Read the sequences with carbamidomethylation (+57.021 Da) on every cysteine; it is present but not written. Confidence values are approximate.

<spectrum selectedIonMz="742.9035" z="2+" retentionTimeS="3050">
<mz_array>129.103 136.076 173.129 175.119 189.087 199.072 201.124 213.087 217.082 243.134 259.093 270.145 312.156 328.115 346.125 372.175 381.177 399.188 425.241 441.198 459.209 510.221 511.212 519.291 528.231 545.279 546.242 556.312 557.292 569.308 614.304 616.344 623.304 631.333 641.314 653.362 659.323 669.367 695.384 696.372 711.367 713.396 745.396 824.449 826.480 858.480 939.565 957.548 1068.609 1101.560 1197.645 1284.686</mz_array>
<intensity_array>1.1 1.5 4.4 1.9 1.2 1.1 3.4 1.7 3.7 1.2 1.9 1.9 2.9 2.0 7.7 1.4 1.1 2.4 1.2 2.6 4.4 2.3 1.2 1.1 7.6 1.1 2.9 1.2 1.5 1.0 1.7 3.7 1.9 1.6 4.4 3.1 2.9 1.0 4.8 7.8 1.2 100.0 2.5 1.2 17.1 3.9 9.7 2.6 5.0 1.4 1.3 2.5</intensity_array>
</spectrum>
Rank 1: SLSEELIPPGTSVR
Certainty: 0.99
Modified residues: none
Theoretical neutral mass: 1483.7882 Da
Share of listed intensity explained: 84%
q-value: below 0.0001
Neutral mass: 1483.792 Da
Order not fixed by the main ion series: S1-L2, G10-V13
Peak identities: 175.12 y1, 519.29 y5, 616.34 y6, 713.40 y7, 826.48 y8, 939.57 y9, 1068.61 y10, 1197.65 y11, 1284.69 y12, 201.12 b2, 546.24 b5, 659.32 b6, 695.38 y7-H2O, 696.37 y7-NH3, 270.15 b3-H2O, 399.19 b4-H2O, 528.23 b5-H2O, 641.31 b6-H2O, 173.13 a2, 631.33 a6, 189.09 int TS, 199.07 int SE-H2O, 217.08 int SE, 243.13 int EL, 259.09 int EE, 328.12 int SEE-H2O, 346.13 int SEE, 372.18 int EEL, 459.21 int LSEE

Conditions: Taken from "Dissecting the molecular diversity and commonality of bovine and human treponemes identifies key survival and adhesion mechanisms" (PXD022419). Sample conditions: organism: Treponema phagedenis; material: cell pellet. Proteins were subjected to digestion with trypsin. Instrument: Q Exactive.